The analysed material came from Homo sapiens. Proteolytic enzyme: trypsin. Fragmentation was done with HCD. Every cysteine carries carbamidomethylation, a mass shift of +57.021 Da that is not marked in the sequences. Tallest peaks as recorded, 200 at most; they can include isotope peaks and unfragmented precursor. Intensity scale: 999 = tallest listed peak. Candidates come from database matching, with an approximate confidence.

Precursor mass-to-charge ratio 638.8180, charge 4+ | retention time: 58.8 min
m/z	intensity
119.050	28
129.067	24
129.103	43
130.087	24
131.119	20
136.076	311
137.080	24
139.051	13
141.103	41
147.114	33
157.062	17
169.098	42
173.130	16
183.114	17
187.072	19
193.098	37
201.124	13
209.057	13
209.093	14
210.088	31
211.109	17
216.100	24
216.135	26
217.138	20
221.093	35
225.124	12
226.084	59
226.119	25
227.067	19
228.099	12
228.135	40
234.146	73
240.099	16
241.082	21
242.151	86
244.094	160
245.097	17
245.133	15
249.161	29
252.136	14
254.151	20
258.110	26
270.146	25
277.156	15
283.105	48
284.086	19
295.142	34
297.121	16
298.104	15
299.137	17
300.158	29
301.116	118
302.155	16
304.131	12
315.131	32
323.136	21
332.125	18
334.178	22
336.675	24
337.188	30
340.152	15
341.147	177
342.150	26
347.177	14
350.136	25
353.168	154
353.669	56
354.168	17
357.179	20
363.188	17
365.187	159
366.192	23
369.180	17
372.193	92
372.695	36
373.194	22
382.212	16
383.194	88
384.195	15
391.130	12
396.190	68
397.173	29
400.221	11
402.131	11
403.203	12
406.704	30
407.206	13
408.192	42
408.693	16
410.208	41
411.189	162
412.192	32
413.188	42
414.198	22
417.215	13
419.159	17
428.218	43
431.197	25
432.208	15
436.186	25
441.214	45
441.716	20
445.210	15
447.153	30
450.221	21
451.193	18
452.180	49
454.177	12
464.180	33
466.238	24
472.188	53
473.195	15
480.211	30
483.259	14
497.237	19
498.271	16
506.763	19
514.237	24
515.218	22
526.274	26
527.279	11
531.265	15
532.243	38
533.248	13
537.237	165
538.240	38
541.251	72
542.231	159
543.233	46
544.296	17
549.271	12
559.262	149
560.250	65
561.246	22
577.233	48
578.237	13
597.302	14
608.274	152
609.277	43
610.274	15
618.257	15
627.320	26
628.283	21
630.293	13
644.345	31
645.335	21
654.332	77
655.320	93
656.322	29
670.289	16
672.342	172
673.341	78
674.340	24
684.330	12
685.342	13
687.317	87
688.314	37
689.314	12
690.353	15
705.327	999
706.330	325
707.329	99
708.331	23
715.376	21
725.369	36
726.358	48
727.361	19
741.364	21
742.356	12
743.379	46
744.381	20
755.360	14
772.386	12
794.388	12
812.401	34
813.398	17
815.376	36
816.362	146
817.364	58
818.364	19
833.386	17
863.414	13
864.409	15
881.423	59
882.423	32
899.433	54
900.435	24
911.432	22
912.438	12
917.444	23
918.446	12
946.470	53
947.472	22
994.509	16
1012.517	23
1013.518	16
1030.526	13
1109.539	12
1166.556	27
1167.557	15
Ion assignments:
ion	m/z
y1+	147.11
y2+	234.15
y3+	365.19
y4+	480.21
y5+	537.24
y6+	608.27
y7+	705.33
y7++	353.17
y8+	833.39
y9+	946.47
y10+	1109.54
y11+	1166.56
b2+	258.11
b3+	315.13
b4+	428.22
b5+	559.26
b6+	672.34
b7+	743.38
b9+	917.44
b10+	1030.53
y1-H2O+	129.10
y1-NH3+	130.09
y2-H2O+	216.14
y3-H2O+	347.18
y7-H2O+	687.32
y8-H2O+	815.38
y8-NH3+	816.36
y8-H2O++	408.19
b2-H2O+	240.10
b2-NH3+	241.08
b3-H2O+	297.12
b3-NH3+	298.10
b4-H2O+	410.21
b4-NH3+	411.19
b5-H2O+	541.25
b5-NH3+	542.23
b6-H2O+	654.33
b6-NH3+	655.32
b7-H2O+	725.37
b7-NH3+	726.36
b8-H2O+	812.40
b9-H2O+	899.43
b10-H2O+	1012.52
a4+	400.22
a5+	531.27
a6+	644.35
AG internal	129.07
PA-CO internal	141.10
PA internal	169.10
SL-CO internal	173.13
SL-H2O internal	183.11
EG internal	187.07
GY-CO internal	193.10
SL internal	201.12
NE-CO internal	216.10
LM-CO internal	217.14
GY internal	221.09
NE-H2O internal	226.08
QP internal	226.12
LN internal	228.14
LQ internal	242.15
NE internal	244.09
LM internal	245.13
YL-CO internal	249.16
YL internal	277.16
NEG-H2O internal	283.11
EGL internal	300.16
NEG internal	301.12
GLM internal	302.16
EGY-H2O internal	332.13
GYL internal	334.18
PAGD internal	341.15
EGY internal	350.14
LNE internal	357.18
GDMS internal	391.13
MIAS internal	403.20
LNEG internal	414.20
EGLM internal	431.20
NEGY internal	464.18
PAGDM internal	472.19
Y immonium	136.08
Y immonium isotope	137.08
NE internal isotope	245.10
PAGD internal isotope	342.15
y7++ isotope	353.67
y7++ 2nd isotope	354.17
y3+ isotope	366.19
y8-H2O++ isotope	408.69
b4-NH3+ isotope	412.19
PAGDM internal isotope	473.20
y5+ isotope	538.24
b5-NH3+ isotope	543.23
y6+ isotope	609.28
y6+ 2nd isotope	610.27
b6-NH3+ isotope	656.32
b6+ isotope	673.34
b6+ 2nd isotope	674.34
y7-H2O+ isotope	688.31
y7-H2O+ 2nd isotope	689.31
y7+ isotope	706.33
y7+ 2nd isotope	707.33
y7+ 3rd isotope	708.33
b7-NH3+ isotope	727.36
b7+ isotope	744.38
b8-H2O+ isotope	813.40
y8-NH3+ isotope	817.36
y8-NH3+ 2nd isotope	818.36
b9-H2O+ isotope	900.44
b9+ isotope	918.45
y9+ isotope	947.47
b10-H2O+ isotope	1013.52
y11+ isotope	1167.56
Proposed peptides:
1) QEGLMIASSLLNEGYLQPAGDMSK - very strong
PTMs: none
Formula: C109H178N28O38S2
Theoretical neutral mass: 2551.2298 Da
Error: +5.1 ppm
Matched intensity: 76%
Observed mass: 2551.243 Da
Residues the ladder does not order: Q1-E2, L11-E13